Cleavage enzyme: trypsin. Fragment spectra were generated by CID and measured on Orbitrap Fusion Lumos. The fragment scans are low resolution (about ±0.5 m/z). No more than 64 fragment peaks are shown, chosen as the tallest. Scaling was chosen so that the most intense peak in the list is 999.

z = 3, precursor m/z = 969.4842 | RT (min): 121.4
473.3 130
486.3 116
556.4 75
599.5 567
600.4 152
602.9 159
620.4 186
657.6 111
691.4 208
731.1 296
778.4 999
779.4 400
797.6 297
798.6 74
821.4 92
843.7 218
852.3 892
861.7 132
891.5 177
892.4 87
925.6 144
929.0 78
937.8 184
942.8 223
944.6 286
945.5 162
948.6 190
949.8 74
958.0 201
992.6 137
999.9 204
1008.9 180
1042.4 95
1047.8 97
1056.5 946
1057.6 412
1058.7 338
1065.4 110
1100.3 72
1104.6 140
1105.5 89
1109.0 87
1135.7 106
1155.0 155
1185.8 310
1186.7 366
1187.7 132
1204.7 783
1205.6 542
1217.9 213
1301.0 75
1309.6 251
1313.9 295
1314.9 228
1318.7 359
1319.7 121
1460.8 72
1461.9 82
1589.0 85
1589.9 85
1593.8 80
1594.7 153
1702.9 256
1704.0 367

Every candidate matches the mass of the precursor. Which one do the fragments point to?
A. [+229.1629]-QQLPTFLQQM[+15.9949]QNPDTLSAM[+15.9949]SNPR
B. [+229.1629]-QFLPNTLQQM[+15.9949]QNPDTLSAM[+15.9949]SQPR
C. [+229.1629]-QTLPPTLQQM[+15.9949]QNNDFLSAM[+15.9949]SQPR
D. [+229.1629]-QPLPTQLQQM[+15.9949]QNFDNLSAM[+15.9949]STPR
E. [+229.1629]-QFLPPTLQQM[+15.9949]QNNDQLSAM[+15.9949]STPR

Result: A, [+229.1629]-QQLPTFLQQM[+15.9949]QNPDTLSAM[+15.9949]SNPR.

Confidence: very high, 99%
What each peak is:
473.3,y4
486.3,b2
599.5,b3
600.4,b3 M+1
602.9,y11^2
620.4,y5
657.6,b9^2
691.4,y6
731.1,b10^2
778.4,y7
779.4,y7 M+1
797.6,b5 or y14^2
852.3,b12^2
861.7,y15^2
891.5,y8
892.4,y8 M+1
925.6,y16^2
944.6,b6
945.5,b6 M+1
958.0,b14^2
992.6,y9
1008.9,b15^2
1065.4,b16^2
1109.0,b17^2
1155.0,y20^2
1185.8,b8
1204.7,y11
1205.6,y11 M+1
1217.9,b19^2
1313.9,b9
1314.9,b9 M+1
1318.7,y12
1319.7,y12 M+1
1460.8,b10
1461.9,b10 M+1
1589.0,b11
1589.9,b11 M+1
1593.8,y14
1702.9,b12